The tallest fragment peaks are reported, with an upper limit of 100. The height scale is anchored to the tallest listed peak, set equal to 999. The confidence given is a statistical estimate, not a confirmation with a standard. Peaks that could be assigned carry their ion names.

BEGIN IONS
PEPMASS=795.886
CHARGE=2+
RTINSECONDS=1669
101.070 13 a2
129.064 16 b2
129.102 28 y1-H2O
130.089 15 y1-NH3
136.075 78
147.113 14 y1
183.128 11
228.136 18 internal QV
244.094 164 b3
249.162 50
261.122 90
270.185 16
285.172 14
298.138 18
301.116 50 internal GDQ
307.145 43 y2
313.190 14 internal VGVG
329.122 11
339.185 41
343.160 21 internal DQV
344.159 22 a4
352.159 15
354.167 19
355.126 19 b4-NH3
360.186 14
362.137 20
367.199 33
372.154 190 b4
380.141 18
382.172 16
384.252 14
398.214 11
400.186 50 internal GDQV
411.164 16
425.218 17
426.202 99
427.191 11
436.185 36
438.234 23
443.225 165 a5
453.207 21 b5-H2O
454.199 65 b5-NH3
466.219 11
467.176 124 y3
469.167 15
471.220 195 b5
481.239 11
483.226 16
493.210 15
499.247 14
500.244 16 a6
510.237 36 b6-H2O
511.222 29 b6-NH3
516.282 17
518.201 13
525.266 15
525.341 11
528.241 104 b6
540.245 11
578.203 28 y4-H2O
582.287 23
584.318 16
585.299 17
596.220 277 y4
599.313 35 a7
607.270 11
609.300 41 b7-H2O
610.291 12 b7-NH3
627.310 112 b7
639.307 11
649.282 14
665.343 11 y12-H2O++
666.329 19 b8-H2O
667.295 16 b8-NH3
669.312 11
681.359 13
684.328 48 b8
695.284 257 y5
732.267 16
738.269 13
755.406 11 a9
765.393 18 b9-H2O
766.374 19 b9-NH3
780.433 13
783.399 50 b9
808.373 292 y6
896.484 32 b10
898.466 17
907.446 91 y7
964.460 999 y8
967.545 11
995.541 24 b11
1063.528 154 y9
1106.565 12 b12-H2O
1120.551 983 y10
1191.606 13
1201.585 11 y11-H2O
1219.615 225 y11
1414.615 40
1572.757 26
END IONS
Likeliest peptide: AGDQVGVGVIVEC(+57.02)C(+57.02)K
Match confidence: high
Elemental formula: C65H111N19O23S2; Backbone bonds with an ion: 13 of 14; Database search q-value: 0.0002; Observed mass: 1589.757 Da

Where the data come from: Organism: Cucumis melo var. momordica. Sample conditions: material: phloem sap extracellular vesicles. Proteolytic enzyme: trypsin. The mass spectrometer used for acquisition was TripleTOF 5600.